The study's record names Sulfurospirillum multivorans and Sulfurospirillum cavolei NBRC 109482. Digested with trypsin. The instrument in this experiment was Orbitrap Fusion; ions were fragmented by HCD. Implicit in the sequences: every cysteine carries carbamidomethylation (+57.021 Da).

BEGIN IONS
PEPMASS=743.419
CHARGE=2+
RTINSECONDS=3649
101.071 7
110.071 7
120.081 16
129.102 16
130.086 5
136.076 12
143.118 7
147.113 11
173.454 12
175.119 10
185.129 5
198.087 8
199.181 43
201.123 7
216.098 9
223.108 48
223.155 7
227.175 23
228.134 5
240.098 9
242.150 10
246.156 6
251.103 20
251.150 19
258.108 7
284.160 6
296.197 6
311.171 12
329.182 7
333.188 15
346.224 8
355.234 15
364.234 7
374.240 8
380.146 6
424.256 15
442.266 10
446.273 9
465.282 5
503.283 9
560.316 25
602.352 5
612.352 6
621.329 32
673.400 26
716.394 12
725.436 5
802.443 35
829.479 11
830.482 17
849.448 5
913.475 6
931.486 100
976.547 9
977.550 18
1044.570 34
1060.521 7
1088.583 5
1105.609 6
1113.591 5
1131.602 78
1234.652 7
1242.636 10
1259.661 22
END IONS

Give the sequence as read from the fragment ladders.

With a charge of 2+, the precursor at m/z 743.419 amounts to 1484.823 Da as a neutral molecule.

y fragments, read from the C-terminus, starting with one water and one proton (19.018):
y1 175.119: +156.101 = R
y2 246.156: +71.037 = A
y3 333.188: +87.032 = S
y4 446.273: +113.085 = L/I
y5 560.316: +114.043 = N
y6 673.400: +113.084 = L/I
y7 802.443: +129.043 = E
y8 931.486: +129.043 = E
y9 1044.570: +113.084 = L/I
y10 1131.602: +87.032 = S
y11 1259.661: +128.059 = Q
The whole peptide (MH+) lies 226.17 above the last y ion, matching maybe L/I + L/I

b series, N-terminal residue first, counted from a proton (1.007):
b2 227.175: +226.168 = maybe L/I + L/I
b3 355.234: +128.059 = Q
b4 442.266: +87.032 = S

So far the sequence reads [226.168]QSLEELNLSAR, with masses in place of the unread parts. Any L could be I.

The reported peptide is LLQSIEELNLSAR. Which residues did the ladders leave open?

LL weighs 226.168, for the gap of 226.168.
Total: 1484.820 Da calculated, 1484.823 Da from the precursor.

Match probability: 99%
Labelled peaks:
101.071 Q immonium
175.119 y1+
198.087 QS-H2O internal
199.181 a2+
201.123 SI internal
216.098 QS internal
227.175 b2+
228.134 LN internal
242.150 LQ internal
246.156 y2+
311.171 LQS-H2O internal
329.182 LQS internal
333.188 y3+
355.234 b3+
424.256 b4-H2O+
442.266 b4+
446.273 y4+
560.316 y5+
621.329 y11-H2O++
673.400 y6+
802.443 y7+
913.475 y8-H2O+
931.486 y8+
1044.570 y9+
1113.591 y10-H2O+
1131.602 y10+
1242.636 y11-NH3+
1259.661 y11+